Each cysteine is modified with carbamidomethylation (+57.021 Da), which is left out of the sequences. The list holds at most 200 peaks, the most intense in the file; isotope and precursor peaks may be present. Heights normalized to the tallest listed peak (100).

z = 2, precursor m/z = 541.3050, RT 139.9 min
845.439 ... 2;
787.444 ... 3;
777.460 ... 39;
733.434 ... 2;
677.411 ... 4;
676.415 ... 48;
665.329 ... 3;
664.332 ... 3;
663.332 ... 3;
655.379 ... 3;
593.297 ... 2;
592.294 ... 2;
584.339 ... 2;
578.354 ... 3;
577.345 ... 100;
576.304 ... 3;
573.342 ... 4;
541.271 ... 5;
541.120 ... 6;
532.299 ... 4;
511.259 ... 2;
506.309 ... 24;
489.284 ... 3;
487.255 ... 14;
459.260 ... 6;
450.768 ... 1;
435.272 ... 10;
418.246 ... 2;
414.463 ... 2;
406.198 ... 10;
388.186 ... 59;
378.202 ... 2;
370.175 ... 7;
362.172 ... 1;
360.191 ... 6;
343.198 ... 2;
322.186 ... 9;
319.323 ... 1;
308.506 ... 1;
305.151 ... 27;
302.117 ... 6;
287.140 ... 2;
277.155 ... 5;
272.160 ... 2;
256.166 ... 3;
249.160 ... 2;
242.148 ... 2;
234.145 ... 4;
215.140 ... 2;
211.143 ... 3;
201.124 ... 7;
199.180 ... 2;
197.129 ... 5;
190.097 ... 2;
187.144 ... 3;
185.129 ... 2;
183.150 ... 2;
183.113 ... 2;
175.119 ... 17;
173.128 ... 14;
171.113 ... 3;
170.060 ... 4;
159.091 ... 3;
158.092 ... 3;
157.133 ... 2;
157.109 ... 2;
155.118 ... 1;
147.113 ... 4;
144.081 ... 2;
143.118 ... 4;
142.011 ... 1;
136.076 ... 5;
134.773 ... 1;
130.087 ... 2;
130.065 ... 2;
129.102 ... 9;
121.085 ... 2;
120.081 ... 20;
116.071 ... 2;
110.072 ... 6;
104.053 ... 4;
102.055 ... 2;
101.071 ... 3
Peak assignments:
- y1, 175.119
- y2, 322.186
- y3, 435.272
- y4, 506.309
- y5, 577.345
- y6, 676.415
- y7, 777.460
- b2, 305.151
- b3, 406.198
- b5, 576.304
- y1-18, 157.109
- y1-17, 158.092
- y3-17, 418.246
- y4-17, 489.284
- b2-18, 287.140
- b3-18, 388.186
- b4-18, 487.255
- a2, 277.155
- a3, 378.202
- parent-18^2+, 532.299
- VA-28 internal, 143.118
- AI-28 internal, 157.133
- VA internal, 171.113
- TV-28 internal, 173.128
- TV-18 internal, 183.113
- AI internal, 185.129
- LT-28 internal, 187.144
- LT-18 internal, 197.129
- TV internal, 201.124
- LT internal, 215.140
- VAA internal, 242.148
- AAI internal, 256.166
- TVA internal, 272.160
- TVAA internal, 343.198
- imm. F, 120.081
- imm. Y, 136.076
- imm. F isotope, 121.085
- y5 isotope, 578.354
ID: [Formyl]-YLTVAAIFR - 90%
Mass error: -1.2 ppm | Matched intensity: 77% | Measured neutral mass: 1080.595 Da

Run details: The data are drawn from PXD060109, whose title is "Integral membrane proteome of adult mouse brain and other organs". organism=Mus musculus. Recorded for this sample: genotype: wild type; material: forebrain; extract: integral membrane fraction (carbonate-extracted); time: adult. Protein cleavage by trypsin.